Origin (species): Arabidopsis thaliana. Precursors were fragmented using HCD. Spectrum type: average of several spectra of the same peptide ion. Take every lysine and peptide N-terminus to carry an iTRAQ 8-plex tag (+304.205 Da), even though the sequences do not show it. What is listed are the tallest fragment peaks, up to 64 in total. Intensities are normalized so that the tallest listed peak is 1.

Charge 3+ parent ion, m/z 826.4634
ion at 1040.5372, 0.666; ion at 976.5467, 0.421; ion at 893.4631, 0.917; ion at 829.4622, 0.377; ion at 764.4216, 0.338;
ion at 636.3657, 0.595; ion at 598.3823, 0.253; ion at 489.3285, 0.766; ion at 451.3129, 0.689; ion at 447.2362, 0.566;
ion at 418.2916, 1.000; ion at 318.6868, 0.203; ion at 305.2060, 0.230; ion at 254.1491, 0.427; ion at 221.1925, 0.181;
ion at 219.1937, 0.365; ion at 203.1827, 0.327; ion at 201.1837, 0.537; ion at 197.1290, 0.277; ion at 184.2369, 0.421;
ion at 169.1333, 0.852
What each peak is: 418.2916 b1 | 893.4631 b5 | 169.1333 internal PV-CO | 489.3285 b2 | 451.3129 y1 | 1040.5372 b6 | 636.3657 b3 | 254.1491 internal PVG | 829.4622 b5-CH4SO | 764.4216 b4 | 197.1290 internal PV | 598.3823 y2 | 305.2060 whole tag
Suggested sequence: LAM[Oxidation]QEFMILPVGAASFK - confident, 99%
Mods: oxidation on M3; Elemental formula: C100[13C]14H185N25[15N]2O29S2; Explained intensity: 71%; Protein: Bifunctional enolase 2/transcriptional activator (ENO2, P25696)